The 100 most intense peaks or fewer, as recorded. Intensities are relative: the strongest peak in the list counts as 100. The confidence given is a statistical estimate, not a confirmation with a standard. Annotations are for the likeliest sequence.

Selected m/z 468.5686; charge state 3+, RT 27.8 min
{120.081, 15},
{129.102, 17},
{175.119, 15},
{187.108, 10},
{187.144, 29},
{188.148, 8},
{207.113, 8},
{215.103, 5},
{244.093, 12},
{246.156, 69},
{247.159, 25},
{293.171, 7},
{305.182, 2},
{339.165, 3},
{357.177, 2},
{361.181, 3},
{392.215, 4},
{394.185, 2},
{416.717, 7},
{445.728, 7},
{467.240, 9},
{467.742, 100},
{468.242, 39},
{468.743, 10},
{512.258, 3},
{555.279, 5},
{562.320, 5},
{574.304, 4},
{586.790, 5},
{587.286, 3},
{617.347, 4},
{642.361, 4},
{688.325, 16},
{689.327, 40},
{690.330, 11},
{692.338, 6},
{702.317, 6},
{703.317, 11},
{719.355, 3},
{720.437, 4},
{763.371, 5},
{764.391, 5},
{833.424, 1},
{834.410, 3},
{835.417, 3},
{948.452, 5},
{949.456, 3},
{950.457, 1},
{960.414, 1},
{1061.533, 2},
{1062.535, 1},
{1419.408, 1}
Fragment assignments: 305.182 (y3) | 392.215 (y4) | 555.279 (y5) | 692.338 (y6) | 763.371 (y7) | 834.410 (y8) | 948.452 (y9) | 1061.533 (y10) | 215.103 (b2) | 129.102 (y1-H2O) | 586.790 (y11-NH3²⁺) | 187.108 (a2) | 587.286 (y11-NH3²⁺ iso1) | 835.417 (y8 iso1) | 949.456 (y9 iso1) | 950.457 (y9 iso2) | 1062.535 (y10 iso1)
Top hit: VDQLNAAHYSTGK (confidence 90%)
Mods: none; Monoisotopic mass: 1402.6841 Da; Mass error: -0.1 ppm; Share of listed intensity explained: 14%; Bond coverage: 9 of 12; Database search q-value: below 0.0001; Protein's organism: Mus musculus; Residues whose order the peaks leave open: V1-D2, T11-K13

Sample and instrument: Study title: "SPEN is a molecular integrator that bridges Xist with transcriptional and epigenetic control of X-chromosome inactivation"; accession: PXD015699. Sample from Mus musculus. The sample: material: nuclear extract; extract: GFP-trap immunoprecipitate. Proteolysis was carried out with trypsin. How were the spectra acquired? On Q Exactive HF-X, using HCD.